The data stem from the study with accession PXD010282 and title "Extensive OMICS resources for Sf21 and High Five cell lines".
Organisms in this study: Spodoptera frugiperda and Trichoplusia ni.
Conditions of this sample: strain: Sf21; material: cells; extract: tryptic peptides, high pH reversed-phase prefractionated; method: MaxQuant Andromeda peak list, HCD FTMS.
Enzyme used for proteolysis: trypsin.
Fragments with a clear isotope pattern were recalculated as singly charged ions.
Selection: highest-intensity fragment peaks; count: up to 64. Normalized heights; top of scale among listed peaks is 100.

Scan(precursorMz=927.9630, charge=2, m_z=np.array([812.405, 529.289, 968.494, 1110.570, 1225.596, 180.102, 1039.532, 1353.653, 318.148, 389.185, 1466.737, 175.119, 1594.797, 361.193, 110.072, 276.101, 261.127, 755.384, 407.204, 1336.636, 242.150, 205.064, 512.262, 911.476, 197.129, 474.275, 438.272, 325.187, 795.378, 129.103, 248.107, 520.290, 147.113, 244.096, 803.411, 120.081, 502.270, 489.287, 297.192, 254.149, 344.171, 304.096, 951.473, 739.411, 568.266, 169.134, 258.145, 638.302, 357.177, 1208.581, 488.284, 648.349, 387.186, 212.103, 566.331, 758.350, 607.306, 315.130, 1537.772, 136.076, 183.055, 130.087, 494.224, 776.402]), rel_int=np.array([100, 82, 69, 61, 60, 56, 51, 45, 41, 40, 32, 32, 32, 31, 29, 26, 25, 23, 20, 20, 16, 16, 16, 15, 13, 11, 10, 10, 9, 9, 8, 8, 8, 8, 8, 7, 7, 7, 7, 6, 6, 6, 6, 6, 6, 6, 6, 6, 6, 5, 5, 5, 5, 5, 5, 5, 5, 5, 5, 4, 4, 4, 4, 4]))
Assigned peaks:
175.119 → y1 +R
529.289 → y4 +PAW
755.384 → y6 +PE
812.405 → y7 +G
911.476 → y8 +V
968.494 → y9 +G
1039.532 → y10 +A
1110.570 → y11 +A
1225.596 → y12 +D
1353.653 → y13 +Q
1466.737 → y14 +L
1537.772 → y15 +A
1594.797 → y16 +G
261.127 → b2 +LM(ox)
318.148 → b3 +G
389.185 → b4 +A
502.270 → b5 +L
344.171 → y2-NH3
512.262 → y4-NH3
795.378 → y7-NH3
951.473 → y9-NH3
1336.636 → y13-NH3
197.129 → b2-CH4SO
254.149 → b3-CH4SO
325.187 → b4-CH4SO
438.272 → b5-CH4SO
566.331 → b6-CH4SO
361.193 → a4
474.275 → a5
205.064 → int M(ox)G
242.150 → int LQ
276.101 → int M(ox)GA
315.130 → int QDA
357.177 → int LQD
Top hit: LM(ox)GALQDAAGVGPEPAWR
Match probability: 99%
Elemental formula: C81H127N23O25S
Precursor error: +1.1 ppm
Cleavages seen: 13 of 17
Precursor neutral mass: 1853.911 Da
Residues whose order the peaks leave open: L1-M2, P13-E14, P15-W17